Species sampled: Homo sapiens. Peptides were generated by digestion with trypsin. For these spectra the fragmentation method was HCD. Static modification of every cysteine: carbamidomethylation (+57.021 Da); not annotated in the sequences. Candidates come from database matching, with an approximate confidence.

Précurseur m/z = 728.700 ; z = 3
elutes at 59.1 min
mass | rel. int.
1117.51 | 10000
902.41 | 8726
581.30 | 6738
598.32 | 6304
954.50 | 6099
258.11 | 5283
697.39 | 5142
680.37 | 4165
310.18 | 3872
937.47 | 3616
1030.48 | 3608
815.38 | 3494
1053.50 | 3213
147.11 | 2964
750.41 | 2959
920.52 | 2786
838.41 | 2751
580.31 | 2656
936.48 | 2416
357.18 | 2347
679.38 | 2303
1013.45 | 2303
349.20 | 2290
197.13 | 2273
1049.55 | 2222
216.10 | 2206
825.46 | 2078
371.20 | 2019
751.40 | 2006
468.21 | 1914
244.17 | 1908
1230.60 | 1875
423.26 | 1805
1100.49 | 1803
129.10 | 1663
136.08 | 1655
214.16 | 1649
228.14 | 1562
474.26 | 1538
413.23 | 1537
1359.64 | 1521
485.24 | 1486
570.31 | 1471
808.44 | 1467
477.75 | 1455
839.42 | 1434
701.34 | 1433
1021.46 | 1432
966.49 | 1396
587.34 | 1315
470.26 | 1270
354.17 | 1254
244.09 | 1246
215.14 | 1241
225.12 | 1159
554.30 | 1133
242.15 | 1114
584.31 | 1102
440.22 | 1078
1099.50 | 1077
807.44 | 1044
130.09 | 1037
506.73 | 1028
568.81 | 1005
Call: QLENLVQELSQSNM[Oxidation]MLYK - likely; or QLENLVQELSQSNMM[Oxidation]LYK - unlikely
Positional isomers that this scan does not fully resolve.
Protein's organism: Homo sapiens
Observed mass: 2183.078 Da
Fragment annotation (top candidate):
- y_1, 147.11
- y_2, 310.18
- y_3, 423.26
- y_4, 554.30
- y_5, 701.34
- y_6, 815.38
- y_7, 902.41
- y_8, 1030.48
- y_9, 1117.51
- y_10, 1230.60
- y_11, 1359.64
- b_2, 242.15
- b_3, 371.20
- b_4, 485.24
- b_5, 598.32
- b_6, 697.39
- b_7, 825.46
- b_8, 954.50
- y_1-H2O, 129.10
- y_1-NH3, 130.09
- y_8-NH3, 1013.45
- y_8-H2O++, 506.73
- y_9-CH4SO, 1053.50
- y_9-H2O, 1099.50
- y_9-NH3, 1100.49
- b_2-NH3, 225.12
- b_3-NH3, 354.17
- b_4-NH3, 468.21
- b_5-H2O, 580.31
- b_5-NH3, 581.30
- b_6-H2O, 679.38
- b_6-NH3, 680.37
- b_7-H2O, 807.44
- b_8-H2O, 936.48
- b_8-NH3, 937.47
- b_9-H2O, 1049.55
- a_2, 214.16
- internal-SQ, 216.10
- internal-NL, 228.14
- internal-EN, 244.09
- internal-QE, 258.11
- internal-LEN, 357.18
- internal-LENL, 470.26
- Y immonium, 136.08